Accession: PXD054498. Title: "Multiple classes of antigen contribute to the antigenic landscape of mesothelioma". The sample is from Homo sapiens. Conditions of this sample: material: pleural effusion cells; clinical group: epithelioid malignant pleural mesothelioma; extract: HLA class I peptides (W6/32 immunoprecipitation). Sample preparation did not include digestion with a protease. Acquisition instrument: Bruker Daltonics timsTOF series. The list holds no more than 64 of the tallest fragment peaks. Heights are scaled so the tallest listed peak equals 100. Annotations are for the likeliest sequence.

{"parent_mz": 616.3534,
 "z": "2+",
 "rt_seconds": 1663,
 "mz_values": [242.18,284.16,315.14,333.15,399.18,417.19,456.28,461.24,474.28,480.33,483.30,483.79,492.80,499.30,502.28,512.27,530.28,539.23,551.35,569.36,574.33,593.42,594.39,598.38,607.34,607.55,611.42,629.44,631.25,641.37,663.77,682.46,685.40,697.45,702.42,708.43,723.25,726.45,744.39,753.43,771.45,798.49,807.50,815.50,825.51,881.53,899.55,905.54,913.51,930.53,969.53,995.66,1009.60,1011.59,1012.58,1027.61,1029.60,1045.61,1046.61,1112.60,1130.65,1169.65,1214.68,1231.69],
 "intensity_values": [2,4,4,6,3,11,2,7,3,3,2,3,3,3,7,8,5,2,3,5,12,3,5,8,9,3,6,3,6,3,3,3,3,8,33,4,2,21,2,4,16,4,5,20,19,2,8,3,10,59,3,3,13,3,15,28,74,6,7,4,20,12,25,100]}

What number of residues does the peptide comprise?
Residue count: 10.

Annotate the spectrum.
333.15 y2; 461.24 y3; 574.33 y4; 702.42 y5; 815.50 y6; 930.53 y7; 1029.60 y8; 1130.65 y9; 417.19 b4; 530.28 b5; 771.45 b7; 899.55 b8; 1027.61 b9; 315.14 y2-H2O; 685.40 y5-NH3; 798.49 y6-NH3; 913.51 y7-NH3; 1011.59 y8-H2O; 1012.58 y8-NH3; 284.16 b3-H2O; 399.18 b4-H2O; 512.27 b5-H2O; 753.43 b7-H2O; 881.53 b8-H2O; 1009.60 b9-H2O; 502.28 a5; 607.34 p-H2O^2+; 1231.69 p; 242.18 int. IK; 456.28 int. VDIK

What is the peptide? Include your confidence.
{"TTVDIKLKQW": "firm, 99%"}

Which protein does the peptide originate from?
Dynamin-like GTPase OPA1, mitochondrial (OPA1, O60313), residues 651 to 660.